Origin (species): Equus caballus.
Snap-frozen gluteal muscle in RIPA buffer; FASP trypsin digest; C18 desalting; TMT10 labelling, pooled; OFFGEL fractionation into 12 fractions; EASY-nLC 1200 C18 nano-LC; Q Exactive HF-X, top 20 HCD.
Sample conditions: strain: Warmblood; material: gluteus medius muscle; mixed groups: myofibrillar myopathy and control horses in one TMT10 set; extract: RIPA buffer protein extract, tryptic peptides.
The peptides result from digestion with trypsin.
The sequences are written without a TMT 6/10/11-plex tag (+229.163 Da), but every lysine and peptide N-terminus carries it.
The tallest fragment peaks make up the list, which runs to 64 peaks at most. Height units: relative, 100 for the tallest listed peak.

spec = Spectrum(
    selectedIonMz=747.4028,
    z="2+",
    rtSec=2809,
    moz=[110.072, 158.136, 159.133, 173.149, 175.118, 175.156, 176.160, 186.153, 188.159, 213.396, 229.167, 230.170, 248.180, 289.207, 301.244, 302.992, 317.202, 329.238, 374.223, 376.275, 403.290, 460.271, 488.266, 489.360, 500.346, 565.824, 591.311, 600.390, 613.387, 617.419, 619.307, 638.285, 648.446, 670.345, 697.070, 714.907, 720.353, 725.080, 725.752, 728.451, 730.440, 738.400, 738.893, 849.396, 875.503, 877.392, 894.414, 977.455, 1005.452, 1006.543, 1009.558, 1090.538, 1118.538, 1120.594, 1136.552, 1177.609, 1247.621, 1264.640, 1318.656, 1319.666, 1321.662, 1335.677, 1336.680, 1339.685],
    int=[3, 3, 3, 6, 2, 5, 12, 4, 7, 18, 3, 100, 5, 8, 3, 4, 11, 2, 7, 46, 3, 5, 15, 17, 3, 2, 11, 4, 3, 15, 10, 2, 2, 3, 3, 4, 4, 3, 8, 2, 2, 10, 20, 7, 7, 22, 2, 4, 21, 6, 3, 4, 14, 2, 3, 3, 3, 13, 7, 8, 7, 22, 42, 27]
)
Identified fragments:
- tag ion, 230.170
- y1, 376.275
- b6, 877.392
- b7, 1005.452
- p-NH3++, 738.893
- y2, 489.360
- y3, 617.419
- b3, 488.266
- b8, 1118.538
- b1, 317.202
- a4, 591.311
- b4, 619.307
- p-H2O++, 738.400
- a1, 289.207
- y5, 875.503
- a6, 849.396
- b2, 374.223
- y6, 1006.543
- a3, 460.271
- a7, 977.455
- a8, 1090.538
- y3-NH3, 600.390
- y8, 1177.609
- y7, 1120.594
- y4-H2O, 728.451
Leading candidate: SGNMEEQLK (prob. 0.99)
Mods: only the fixed ones; Chemical formula: C57[13C]8H110N14[15N]2O21S